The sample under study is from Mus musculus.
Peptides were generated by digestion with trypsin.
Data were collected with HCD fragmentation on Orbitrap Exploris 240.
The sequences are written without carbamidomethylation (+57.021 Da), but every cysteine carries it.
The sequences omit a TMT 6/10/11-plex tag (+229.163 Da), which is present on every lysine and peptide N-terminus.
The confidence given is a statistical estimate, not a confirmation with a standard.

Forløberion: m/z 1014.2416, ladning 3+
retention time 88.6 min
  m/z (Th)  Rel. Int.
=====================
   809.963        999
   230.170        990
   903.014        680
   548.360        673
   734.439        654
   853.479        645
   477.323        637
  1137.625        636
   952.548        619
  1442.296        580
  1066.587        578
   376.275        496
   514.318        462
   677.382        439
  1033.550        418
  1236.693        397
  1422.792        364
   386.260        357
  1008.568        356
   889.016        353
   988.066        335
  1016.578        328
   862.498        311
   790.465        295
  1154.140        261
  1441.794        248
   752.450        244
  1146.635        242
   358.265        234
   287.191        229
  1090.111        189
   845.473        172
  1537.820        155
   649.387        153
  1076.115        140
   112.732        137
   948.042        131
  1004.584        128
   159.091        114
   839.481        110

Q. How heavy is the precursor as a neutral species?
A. First m/z − 1.00728, then × 3: 3039.703 Da.

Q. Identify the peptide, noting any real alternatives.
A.
- GVQYLNEIKDSVVAGFQWATK, 99%

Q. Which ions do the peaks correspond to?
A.
159.091: W immonium
230.170: tag ion
287.191: b1
358.265: a2
376.275: y1
386.260: b2
477.323: y2
514.318: b3
548.360: y3
649.387: a4
677.382: b4
734.439: y4
752.450: b9++
790.465: b5
809.963: b10++
845.473: y5-NH3
853.479: b11++
862.498: y5
903.014: b12++
948.042: y13++
952.548: b13++
988.066: b14++
1004.584: y14++
1008.568: precursor-NH3+++
1016.578: b15++
1033.550: b7
1066.587: y7
1090.111: b16++
1137.625: y8
1146.635: b8
1154.140: b17++
1236.693: y9
1422.792: y11
1537.820: y12

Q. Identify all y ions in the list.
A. y1, y2, y3, y4, y5, y7, y8, y9, y11, y12, y13 and y14.